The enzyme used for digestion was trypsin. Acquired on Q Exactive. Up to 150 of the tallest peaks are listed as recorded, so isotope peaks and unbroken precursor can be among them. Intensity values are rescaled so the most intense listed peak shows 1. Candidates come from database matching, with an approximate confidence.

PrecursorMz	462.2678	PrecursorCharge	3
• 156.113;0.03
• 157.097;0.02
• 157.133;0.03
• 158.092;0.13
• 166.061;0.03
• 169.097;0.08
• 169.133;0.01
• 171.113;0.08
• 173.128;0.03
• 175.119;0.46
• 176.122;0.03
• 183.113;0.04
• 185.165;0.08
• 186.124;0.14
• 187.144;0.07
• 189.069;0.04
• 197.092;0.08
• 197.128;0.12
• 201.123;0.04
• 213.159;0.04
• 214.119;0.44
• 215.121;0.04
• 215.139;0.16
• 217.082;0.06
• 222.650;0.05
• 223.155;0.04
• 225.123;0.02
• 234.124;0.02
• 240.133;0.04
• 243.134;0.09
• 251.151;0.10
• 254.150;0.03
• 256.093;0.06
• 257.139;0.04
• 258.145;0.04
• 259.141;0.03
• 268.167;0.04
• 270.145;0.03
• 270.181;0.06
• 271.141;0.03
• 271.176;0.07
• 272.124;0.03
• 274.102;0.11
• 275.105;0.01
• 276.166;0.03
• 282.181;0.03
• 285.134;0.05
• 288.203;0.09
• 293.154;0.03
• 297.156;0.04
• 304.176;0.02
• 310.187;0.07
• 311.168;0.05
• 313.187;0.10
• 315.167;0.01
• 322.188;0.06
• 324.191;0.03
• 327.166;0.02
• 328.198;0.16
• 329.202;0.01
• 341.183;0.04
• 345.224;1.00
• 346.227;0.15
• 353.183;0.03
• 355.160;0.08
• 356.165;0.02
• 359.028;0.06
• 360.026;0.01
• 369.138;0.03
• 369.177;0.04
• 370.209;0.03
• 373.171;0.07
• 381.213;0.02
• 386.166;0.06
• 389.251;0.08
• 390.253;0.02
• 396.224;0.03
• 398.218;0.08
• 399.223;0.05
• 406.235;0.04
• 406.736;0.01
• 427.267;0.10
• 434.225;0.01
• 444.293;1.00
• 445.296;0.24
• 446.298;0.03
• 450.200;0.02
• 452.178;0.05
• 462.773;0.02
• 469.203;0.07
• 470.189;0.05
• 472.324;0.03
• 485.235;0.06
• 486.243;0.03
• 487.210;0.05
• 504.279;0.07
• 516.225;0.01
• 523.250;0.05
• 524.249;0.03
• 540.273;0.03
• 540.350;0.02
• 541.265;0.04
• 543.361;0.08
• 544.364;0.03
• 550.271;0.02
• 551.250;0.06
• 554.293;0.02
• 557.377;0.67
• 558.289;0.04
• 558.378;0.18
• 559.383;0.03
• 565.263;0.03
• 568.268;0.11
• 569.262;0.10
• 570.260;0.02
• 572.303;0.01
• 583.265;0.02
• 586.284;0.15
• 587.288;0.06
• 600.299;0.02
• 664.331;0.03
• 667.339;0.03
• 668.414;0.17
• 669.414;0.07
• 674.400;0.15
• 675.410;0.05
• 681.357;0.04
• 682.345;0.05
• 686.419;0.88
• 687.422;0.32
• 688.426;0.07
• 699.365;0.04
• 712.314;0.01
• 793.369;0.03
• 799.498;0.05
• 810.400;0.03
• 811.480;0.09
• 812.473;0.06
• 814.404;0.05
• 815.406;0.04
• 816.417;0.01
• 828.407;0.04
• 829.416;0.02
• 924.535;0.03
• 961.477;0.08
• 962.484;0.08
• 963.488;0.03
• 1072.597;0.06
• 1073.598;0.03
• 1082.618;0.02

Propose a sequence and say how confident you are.
1) VNVGDTIEIVGLR [very high, 99%]

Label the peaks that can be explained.
175.119: y1; 288.203: y2; 345.224: y3; 444.293: y4; 222.650: y4²⁺; 557.377: y5; 686.419: y6; 799.498: y7; 1072.597: y10; 214.119: b2; 313.187: b3; 370.209: b4; 485.235: b5; 586.284: b6; 699.365: b7; 828.407: b8; 158.092: y1-NH3; 271.176: y2-NH3; 328.198: y3-NH3; 427.267: y4-NH3; 540.350: y5-NH3; 668.414: y6-H2O; 197.092: b2-NH3; 353.183: b4-NH3; 568.268: b6-H2O; 569.262: b6-NH3; 681.357: b7-H2O; 682.345: b7-NH3; 810.400: b8-H2O; 186.124: a2; 558.289: a6; 157.097: VG internal; 171.113: GL internal; 185.165: IV-CO internal; 187.144: TI-CO internal; 197.128: TI-H2O internal; 213.159: IV internal; 215.139: TI internal; 217.082: DT internal; 225.123: IE-H2O internal; 243.134: IE internal; 256.093: GDT-H2O internal; 270.181: IVG internal; 271.141: NVG internal; 272.124: VGD internal; 274.102: GDT internal; 373.171: VGDT internal; 386.166: NVGD internal; 399.223: EIVG internal; 176.122: y1 isotope; 215.121: b2 isotope; 275.105: GDT internal isotope; 329.202: y3-NH3 isotope; 346.227: y3 isotope; 445.296: y4 isotope; 446.298: y4 2nd isotope; 486.243: b5 isotope; 558.378: y5 isotope; 559.383: y5 2nd isotope; 570.260: b6-NH3 isotope; 587.288: b6 isotope; 669.414: y6-H2O isotope; 687.422: y6 isotope; 688.426: y6 2nd isotope; 829.416: b8 isotope; 1073.598: y10 isotope

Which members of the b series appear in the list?
b2, b3, b4, b5, b6, b7 and b8.

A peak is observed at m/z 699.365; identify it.
You are looking at b7 at m/z 699.365, which corresponds to the first 7 residues (VNVGDTI), charge 1+.

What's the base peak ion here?
Peak m/z 444.293 -> y4: the last 4 residues (VGLR), charge 1+.

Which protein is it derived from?
Elongation factor Tu, apicoplast (tufA, D2WLI9), residues 156 to 168.